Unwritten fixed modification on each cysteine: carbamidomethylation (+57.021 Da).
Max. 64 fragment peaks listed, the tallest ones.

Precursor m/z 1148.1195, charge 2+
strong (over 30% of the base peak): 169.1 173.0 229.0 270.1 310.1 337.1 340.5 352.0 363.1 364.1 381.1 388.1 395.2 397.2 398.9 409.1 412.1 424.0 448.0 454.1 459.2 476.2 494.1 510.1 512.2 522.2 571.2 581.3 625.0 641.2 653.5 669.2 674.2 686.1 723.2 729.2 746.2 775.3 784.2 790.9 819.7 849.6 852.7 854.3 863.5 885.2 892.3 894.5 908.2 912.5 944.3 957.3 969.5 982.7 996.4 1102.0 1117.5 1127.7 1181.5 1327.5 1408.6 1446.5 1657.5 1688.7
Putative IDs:
- EPATLEPMVFPDPVISIAVAAK | 90%
Modified residues: none | Monoisotopic mass: 2294.2232 Da | Precursor mass error: +0.5 ppm | Cleavages seen: 4 of 21 | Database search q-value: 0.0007 | From protein: Elongation factor G 2 (fusA2, Q10W80) | Observed mass: 2294.224 Da | Residues the ladder does not order: E1-L5, P7-I17, V19-K22
Fragment assignments:
y4 388.1
y5 +A 459.2
b5 512.2
b6 +E 641.2
b4-H2O 381.1
a3 270.1
b12 or y13 1327.5

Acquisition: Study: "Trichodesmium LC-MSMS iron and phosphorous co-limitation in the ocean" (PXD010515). The sample derives from Trichodesmium erythraeum IMS101. Trichodesmium erythraeum IMS101 was grown under replete, iron-limited, phosphorus-limited and Fe/P co-limited conditions. Cell lines had been selected under 380 or 750 ppm CO2 for about 7 years. The study compares label-free proteomes across nutrient and CO2 treatments with three biological replicates each. Experimental condition: strain: IMS101. Proteins were subjected to digestion with trypsin. Instrument | Orbitrap Fusion. MS2 resolution: low (0.5 m/z tolerance).